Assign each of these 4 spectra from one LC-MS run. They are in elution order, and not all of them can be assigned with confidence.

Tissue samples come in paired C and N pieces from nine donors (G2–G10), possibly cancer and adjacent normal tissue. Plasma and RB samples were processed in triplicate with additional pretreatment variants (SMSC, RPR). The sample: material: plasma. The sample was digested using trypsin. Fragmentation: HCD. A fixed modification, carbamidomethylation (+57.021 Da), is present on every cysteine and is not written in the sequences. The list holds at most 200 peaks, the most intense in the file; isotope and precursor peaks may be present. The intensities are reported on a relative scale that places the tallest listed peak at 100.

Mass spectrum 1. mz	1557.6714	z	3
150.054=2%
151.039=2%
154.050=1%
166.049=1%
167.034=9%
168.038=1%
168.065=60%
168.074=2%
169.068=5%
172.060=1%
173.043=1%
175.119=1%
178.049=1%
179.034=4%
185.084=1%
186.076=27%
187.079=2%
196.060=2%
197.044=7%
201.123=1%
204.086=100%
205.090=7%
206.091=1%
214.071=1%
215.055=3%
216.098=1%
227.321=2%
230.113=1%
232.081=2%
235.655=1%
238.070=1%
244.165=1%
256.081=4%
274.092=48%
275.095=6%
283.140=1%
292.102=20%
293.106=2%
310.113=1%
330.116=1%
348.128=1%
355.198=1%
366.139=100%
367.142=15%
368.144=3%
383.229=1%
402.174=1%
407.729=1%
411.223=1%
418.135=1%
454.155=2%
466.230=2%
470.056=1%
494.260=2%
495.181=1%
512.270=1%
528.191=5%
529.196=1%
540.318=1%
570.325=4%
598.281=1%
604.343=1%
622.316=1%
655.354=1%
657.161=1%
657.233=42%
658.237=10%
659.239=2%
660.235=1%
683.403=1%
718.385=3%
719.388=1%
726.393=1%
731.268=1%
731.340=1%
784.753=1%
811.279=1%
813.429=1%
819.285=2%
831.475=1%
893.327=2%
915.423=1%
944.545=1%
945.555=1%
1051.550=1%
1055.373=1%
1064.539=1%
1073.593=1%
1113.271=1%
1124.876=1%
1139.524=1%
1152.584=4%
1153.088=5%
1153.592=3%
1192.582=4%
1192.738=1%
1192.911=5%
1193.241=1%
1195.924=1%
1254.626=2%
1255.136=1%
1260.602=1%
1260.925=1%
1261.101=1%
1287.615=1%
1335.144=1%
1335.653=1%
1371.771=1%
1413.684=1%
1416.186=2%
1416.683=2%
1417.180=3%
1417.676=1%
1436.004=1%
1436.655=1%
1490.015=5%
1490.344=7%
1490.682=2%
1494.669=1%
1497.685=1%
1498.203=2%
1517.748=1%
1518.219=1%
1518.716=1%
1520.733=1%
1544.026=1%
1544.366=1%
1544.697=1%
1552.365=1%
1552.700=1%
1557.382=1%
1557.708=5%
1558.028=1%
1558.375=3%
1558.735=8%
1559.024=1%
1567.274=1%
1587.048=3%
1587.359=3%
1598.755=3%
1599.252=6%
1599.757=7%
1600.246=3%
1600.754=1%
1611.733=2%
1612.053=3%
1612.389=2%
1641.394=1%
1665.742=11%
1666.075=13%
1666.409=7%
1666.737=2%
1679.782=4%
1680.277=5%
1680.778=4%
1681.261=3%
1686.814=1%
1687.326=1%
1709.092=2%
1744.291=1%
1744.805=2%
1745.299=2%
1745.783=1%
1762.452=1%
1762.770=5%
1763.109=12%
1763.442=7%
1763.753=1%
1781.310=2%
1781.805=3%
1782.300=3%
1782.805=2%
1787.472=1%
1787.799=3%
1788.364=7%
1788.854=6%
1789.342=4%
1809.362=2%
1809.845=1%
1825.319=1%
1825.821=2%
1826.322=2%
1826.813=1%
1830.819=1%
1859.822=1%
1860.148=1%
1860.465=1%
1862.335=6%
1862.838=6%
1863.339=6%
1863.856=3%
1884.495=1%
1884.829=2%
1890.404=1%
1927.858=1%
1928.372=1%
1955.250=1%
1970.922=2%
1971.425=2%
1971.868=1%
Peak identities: no assignments
Proposed sequence: unassigned
Measured neutral mass: 4669.992 Da

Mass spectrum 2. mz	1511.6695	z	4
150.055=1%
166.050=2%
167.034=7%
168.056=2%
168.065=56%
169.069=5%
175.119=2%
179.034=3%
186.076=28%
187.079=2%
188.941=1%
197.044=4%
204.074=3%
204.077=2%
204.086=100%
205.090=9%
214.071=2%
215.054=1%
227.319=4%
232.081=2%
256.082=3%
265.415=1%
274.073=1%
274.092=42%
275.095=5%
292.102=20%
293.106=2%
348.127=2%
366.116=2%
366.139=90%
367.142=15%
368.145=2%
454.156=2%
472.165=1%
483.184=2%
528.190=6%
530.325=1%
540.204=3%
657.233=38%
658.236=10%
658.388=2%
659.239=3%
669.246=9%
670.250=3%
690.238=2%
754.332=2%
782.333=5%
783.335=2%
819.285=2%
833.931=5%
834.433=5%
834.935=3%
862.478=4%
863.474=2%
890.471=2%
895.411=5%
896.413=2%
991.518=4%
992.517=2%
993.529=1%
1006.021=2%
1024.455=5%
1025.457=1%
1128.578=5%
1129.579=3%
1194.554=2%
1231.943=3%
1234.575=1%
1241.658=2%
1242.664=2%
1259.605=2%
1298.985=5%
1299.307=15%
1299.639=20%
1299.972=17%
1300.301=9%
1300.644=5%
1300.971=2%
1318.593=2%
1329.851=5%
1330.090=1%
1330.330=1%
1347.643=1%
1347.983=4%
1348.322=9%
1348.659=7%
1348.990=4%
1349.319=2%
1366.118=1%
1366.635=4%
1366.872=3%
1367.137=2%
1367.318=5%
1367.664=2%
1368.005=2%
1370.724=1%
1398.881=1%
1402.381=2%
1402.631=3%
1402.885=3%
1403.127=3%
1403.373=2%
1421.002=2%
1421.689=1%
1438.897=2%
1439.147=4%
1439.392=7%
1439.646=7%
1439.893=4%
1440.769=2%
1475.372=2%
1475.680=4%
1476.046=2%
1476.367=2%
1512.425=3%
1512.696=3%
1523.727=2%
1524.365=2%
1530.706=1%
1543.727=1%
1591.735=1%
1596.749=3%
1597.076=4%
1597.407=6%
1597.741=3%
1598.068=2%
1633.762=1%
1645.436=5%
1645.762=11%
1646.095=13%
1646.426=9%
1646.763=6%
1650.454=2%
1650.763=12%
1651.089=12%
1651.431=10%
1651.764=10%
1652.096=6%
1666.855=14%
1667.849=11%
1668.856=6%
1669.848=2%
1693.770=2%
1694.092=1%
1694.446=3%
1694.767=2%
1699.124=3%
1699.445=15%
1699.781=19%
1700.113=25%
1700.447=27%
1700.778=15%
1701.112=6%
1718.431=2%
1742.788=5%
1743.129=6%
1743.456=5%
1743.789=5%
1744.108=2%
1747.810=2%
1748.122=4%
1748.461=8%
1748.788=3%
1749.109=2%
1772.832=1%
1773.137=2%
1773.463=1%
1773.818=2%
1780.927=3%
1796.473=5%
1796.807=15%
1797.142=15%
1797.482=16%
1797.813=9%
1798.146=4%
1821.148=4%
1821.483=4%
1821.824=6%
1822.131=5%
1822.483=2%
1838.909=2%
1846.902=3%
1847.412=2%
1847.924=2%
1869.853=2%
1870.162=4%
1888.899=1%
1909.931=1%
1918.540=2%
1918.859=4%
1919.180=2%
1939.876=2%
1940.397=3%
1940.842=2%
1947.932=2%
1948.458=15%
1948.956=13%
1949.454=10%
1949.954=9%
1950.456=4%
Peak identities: no assignments
Proposed sequence: unknown
Measured neutral mass: 6042.649 Da

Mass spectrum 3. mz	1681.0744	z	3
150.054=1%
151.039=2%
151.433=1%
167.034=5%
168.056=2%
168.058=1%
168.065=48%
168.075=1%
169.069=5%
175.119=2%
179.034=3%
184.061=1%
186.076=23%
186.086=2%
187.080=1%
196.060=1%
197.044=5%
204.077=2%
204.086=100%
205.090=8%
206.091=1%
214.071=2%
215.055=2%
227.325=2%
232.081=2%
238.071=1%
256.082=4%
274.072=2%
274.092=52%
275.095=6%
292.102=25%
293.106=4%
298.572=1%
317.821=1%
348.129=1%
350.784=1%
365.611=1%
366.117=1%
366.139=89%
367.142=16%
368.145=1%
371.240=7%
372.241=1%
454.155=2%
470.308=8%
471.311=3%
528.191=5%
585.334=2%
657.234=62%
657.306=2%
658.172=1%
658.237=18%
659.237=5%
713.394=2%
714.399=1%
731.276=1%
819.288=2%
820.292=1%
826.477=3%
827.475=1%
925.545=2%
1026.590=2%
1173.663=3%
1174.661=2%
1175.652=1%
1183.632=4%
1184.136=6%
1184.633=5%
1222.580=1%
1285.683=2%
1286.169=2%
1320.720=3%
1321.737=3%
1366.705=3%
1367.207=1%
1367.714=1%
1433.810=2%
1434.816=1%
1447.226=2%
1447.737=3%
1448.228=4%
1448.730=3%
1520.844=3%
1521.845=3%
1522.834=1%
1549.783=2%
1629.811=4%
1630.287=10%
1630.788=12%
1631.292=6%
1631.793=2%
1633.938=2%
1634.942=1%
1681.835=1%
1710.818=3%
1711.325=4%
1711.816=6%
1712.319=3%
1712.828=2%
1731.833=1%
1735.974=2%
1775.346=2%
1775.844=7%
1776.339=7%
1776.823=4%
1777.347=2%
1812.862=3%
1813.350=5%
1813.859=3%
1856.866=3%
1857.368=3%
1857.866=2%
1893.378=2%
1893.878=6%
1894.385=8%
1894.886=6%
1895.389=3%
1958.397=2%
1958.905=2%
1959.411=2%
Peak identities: y1 +R 175.12 | y3 +PV 371.24 | y4 +V 470.31 | y5 +D 585.33 | y6 +Q 713.39 | y7 +L 826.48 | y8 +V 925.55 | y9 +T 1026.59 | y10 +F 1173.66 | y11 +F 1320.72 | y12 +L 1433.81 | y13 +S 1520.84 | y14 +L 1633.94 | oxonium HexNAc-2H2O 168.07 | oxonium HexNAc-H2O 186.08 | oxonium HexNAc 204.09 | oxonium NeuAc-H2O 274.09 | oxonium NeuAc 292.10 | oxonium HexHexNAc 366.14 | oxonium Hex2HexNAc 528.19 | oxonium HexHexNAcNeuAc 657.23 | Y1(2+) 1183.63 | Y4(2+) 1447.23 | oxonium HexNAc-2H2O+i 169.07 | oxonium HexNAc-H2O+i 187.08 | oxonium HexNAc+i 205.09 | oxonium NeuAc-H2O+i 275.10 | oxonium NeuAc+i 293.11 | oxonium HexHexNAc+i 367.14 | oxonium HexHexNAc+2i 368.15 | y3+i 372.24 | y4+i 471.31 | oxonium HexHexNAcNeuAc+i 658.24 | oxonium HexHexNAcNeuAc+2i 659.24 | y6+i 714.40 | y7+i 827.48 | y10+i 1174.66 | Y1(2+)+i 1184.14 | Y1(2+)+2i 1184.63 | y12+i 1434.82 | Y4(2+)+i 1447.74 | Y4(2+)+2i 1448.23 | Y4(2+)+3i 1448.73 | y13+i 1521.85 | y14+i 1634.94
Proposed sequence: VSNQTLSLFFTVLQDVPVR carrying about 2878 Da of N-glycan of unsettled composition
Confidence: fairly high
Measured neutral mass: 5040.201 Da

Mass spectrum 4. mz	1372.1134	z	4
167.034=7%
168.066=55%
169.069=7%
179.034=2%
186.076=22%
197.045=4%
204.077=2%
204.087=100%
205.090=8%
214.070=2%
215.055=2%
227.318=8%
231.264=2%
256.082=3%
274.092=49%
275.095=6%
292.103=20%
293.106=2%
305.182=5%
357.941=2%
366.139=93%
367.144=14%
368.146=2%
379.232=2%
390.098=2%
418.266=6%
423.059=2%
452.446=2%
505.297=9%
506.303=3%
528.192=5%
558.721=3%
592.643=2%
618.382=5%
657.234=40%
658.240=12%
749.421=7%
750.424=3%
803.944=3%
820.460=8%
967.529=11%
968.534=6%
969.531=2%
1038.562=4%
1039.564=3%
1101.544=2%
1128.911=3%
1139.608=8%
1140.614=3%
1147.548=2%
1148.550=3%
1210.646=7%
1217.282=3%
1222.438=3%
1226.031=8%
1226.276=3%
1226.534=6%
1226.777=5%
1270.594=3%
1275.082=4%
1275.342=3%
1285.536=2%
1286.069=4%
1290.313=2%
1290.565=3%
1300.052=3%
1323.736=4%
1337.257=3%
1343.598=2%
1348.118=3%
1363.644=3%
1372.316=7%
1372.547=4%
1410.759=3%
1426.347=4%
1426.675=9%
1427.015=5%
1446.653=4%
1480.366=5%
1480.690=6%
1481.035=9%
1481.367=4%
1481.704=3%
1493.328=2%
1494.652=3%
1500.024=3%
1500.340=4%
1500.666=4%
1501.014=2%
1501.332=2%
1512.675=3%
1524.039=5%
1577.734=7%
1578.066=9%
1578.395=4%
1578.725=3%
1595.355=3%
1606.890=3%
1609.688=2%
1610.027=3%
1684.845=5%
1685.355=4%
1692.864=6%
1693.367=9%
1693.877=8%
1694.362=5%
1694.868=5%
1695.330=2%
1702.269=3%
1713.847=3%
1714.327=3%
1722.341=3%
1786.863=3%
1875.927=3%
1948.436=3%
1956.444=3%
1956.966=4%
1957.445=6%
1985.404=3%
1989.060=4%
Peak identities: y3 +GTK 305.18 | y4 +L 418.27 | y5 +S 505.30 | y6 +L 618.38 | y7 +M 749.42 | y8 +A 820.46 | y9 +F 967.53 | y10 +A 1038.56 | y11 +T 1139.61 | y12 +A 1210.65 | y13 +I 1323.74 | y14 +S 1410.76 | y16 +PV 1606.89 | y16(2+) 803.94 | oxonium HexNAc-2H2O 168.07 | oxonium HexNAc-H2O 186.08 | oxonium HexNAc 204.09 | oxonium NeuAc-H2O 274.09 | oxonium NeuAc 292.10 | oxonium HexHexNAc 366.14 | oxonium Hex2HexNAc 528.19 | oxonium HexHexNAcNeuAc 657.23 | Y1(3+) 1128.91 | Y1(2+) 1692.86 | Y4(2+) 1956.44 | oxonium HexNAc-2H2O+i 169.07 | oxonium HexNAc+i 205.09 | oxonium NeuAc-H2O+i 275.10 | oxonium NeuAc+i 293.11 | oxonium HexHexNAc+i 367.14 | oxonium HexHexNAc+2i 368.15 | y5+i 506.30 | oxonium HexHexNAcNeuAc+i 658.24 | y7+i 750.42 | y9+i 968.53 | y9+2i 969.53 | y10+i 1039.56 | y11+i 1140.61 | Y1(2+)+i 1693.37 | Y1(2+)+2i 1693.88
Proposed sequence: QLAHQSNSTNIFFSPVSIATAFAMLSLGTK, glycosylated (about 2304 Da of glycan, composition uncertain)
Confidence: fairly high
Measured neutral mass: 5484.424 Da